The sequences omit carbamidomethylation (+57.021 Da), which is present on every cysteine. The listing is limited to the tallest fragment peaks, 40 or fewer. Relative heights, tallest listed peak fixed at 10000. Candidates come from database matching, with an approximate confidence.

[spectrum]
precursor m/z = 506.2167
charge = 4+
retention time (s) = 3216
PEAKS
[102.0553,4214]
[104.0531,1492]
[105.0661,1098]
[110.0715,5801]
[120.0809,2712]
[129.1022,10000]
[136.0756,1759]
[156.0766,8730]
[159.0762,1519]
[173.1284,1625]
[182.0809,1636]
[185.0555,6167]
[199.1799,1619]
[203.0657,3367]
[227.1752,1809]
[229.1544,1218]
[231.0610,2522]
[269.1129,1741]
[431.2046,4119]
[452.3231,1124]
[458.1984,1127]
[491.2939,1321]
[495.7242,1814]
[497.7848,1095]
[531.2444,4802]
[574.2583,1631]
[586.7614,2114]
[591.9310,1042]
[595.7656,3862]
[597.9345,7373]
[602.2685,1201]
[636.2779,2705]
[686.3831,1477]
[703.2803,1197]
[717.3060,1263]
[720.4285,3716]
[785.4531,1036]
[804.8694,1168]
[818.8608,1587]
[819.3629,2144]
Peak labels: 156.08 = y1 +H, 431.20 = y6²⁺, 495.72 = y7²⁺ +E, 531.24 = y8²⁺ +A, 595.77 = y9²⁺ +E, 717.31 = y12²⁺ +GGE, 574.26 = y14³⁺ +RM, 597.93 = y15³⁺ +A, 636.28 = y16³⁺ +D, 231.06 = b2 +DD, 458.20 = b4 +AR, 703.28 = b7 +MGG, 586.76 = y9-H2O²⁺, 203.07 = a2, 102.06 = E immonium, 104.05 = M immonium, 110.07 = H immonium, 120.08 = F immonium
Top hit: DDARMGGEEAEIRFCEH
Conf.: very high, 99%
Runners-up: none
PTMs: only the fixed ones; Formula: C81H124N26O31S2; Precursor mass error: +0.5 ppm; Bond coverage: 11 of 16; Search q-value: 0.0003; From protein: ATP-dependent RNA helicase A (DHX9, Q08211); Location: 926-942; Organism: Homo sapiens; Order not fixed by the main ion series: I12-E16

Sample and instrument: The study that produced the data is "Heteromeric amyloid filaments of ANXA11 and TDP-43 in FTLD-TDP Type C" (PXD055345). The sample was obtained from Homo sapiens. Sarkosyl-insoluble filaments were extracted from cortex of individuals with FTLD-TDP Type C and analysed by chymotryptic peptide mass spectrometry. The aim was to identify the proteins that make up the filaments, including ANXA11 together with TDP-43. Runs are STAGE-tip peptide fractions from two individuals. Conditions of this sample: material: prefrontal cortex, sarkosyl-insoluble filament extract; clinical group: FTLD-TDP type C; extract: sarkosyl-insoluble, chymotrypsin digest; fraction: 1. The protease here was chymotrypsin. Spectra from Q Exactive Plus, fragmentation method HCD.